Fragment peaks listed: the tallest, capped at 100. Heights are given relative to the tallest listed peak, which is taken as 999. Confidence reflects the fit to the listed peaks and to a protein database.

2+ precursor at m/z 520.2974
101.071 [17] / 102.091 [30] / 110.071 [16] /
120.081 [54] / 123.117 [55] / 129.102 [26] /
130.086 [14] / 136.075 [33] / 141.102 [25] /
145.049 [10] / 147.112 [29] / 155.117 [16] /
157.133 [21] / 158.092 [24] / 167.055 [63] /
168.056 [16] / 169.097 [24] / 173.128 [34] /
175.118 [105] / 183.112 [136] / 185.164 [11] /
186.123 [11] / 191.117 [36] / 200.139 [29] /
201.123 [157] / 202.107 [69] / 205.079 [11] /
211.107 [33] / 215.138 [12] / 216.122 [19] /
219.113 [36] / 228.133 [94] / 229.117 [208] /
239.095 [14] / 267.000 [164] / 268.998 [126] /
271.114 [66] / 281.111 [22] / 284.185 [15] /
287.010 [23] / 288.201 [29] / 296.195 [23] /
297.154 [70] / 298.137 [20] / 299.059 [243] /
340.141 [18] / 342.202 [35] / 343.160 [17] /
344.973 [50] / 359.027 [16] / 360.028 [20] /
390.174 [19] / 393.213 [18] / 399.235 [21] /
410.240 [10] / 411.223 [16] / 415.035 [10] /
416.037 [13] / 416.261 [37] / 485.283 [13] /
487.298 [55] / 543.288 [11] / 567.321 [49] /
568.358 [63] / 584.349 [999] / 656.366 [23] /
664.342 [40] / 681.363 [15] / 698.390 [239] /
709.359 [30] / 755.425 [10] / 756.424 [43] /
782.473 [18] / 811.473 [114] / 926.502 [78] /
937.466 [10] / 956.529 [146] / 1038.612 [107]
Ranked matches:
1. LDLNPAQIR: 0.99
PTMs: none; Elemental formula: C45H78N14O14; Theoretical neutral mass: 1038.5822 Da; Error: -1.9 ppm; Share of listed intensity explained: 53%; Bond coverage: 8 of 8; Stretches of unproven order: none
Marked peaks: 584.349 y_5 | 698.390 y_6 | 229.117 b_2 | 201.123 a_2 | 811.473 y_7 | 175.118 y_1 | 228.133 internal-LN | 926.502 y_8 | 297.154 internal-PAQ | 487.298 y_4 | 567.321 y_5-NH3 | 416.261 y_3 | 342.202 b_3 | 211.107 b_2-H2O | 200.139 internal-LN-CO | 288.201 y_2 | 141.102 internal-PA-CO | 169.097 internal-PA | 158.092 y_1-NH3 | 399.235 y_3-NH3 | 343.160 internal-DLN | 101.071 Q immonium | 681.363 y_6-NH3 | 410.240 internal-PAQI

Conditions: Protease used: trypsin. Data acquired on Q Exactive. Processing: isotope clusters collapsed and converted to charge 1; other peaks left as measured.